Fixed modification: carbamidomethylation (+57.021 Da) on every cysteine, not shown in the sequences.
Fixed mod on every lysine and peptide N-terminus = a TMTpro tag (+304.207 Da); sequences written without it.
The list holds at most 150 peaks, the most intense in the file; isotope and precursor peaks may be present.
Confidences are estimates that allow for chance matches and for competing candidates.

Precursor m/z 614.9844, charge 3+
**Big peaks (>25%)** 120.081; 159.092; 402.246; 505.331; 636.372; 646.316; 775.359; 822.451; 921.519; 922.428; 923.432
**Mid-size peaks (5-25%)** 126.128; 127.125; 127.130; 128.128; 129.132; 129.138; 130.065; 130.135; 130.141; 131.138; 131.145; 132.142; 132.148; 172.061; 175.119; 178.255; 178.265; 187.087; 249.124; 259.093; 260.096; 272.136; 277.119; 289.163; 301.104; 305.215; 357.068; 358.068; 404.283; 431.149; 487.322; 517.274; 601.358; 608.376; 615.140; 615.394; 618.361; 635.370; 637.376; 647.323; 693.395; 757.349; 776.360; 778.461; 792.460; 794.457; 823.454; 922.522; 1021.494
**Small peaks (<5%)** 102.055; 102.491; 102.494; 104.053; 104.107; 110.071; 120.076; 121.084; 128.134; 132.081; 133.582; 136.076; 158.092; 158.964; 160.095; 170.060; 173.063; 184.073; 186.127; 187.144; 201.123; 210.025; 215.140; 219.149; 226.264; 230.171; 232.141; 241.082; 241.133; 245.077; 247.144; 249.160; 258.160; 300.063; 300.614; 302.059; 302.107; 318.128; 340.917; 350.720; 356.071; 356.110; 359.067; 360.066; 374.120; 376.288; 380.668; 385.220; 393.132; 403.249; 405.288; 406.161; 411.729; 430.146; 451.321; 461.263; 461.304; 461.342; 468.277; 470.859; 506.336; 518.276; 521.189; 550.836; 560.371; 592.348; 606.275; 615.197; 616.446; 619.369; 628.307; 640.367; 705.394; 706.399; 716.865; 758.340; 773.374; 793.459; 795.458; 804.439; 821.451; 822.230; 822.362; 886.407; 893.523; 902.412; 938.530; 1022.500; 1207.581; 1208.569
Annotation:
636.372 b3
922.428 y8
159.092 W immonium
822.451 b4
402.246 y4
646.316 y6
120.081 F immonium
775.359 y7
505.331 b2
923.432 y8+i
921.519 b5
404.283 b1
794.457 a4
289.163 y3
517.274 y5
249.124 int(FE-CO)
1021.494 y9
823.454 b4+i
277.119 int(FE)
130.135 reporter
618.361 b3-H2O
637.376 b3+i
129.132 reporter
259.093 int(EE)
757.349 y7-H2O
608.376 a3
130.141 reporter
128.128 reporter
776.360 y7+i
129.138 reporter
127.125 reporter
126.128 reporter
131.138 reporter
175.119 y1
487.322 b2-H2O
127.130 reporter
132.148 reporter
131.145 reporter
272.136 y3-NH3
922.522 b5+i
132.142 reporter
647.323 y6+i
305.215 cleaved tag
795.458 a4+i
1022.500 y9+i
158.092 y1-NH3
376.288 a1
104.053 M immonium
506.336 b2+i
232.141 y2
219.149 int(VF-CO)
628.307 y6-H2O
521.189 int(FEED)
356.110 int(EED-H2O)
241.082 int(EE-H2O)
160.095 W immonium+i
893.523 a5
403.249 y4+i
385.220 y4-NH3
374.120 int(EED)
518.276 y5+i
318.128 int(MW)
102.055 E immonium
247.144 int(VF)
406.161 int(FEE)
405.288 b1+i
121.084 F immonium+i
758.340 y7-NH3
128.134 reporter
1207.581 y10
619.369 b3-H2O+i
245.077 int(ED)
804.439 b4-H2O
Possible identities:
* VTMWVFEEDIGGR (99%)
Chemical formula: C77[13C]7H128N18[15N]2O24S; Calculated monoisotopic mass: 1841.9307 Da; Mass error: +0.4 ppm; Intensity explained: 79%; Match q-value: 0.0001; Protein match: Glycerol-3-phosphate dehydrogenase [NAD(+)], cytoplasmic (Gpd1, P13707); Location: 36-48; Measured neutral mass: 1841.931 Da

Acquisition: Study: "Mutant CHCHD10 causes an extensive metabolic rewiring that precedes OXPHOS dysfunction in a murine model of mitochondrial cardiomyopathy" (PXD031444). Organism(s): Mus musculus. The proteins underwent trypsin digestion. Instrument: Orbitrap Fusion Lumos; fragmentation: HCD.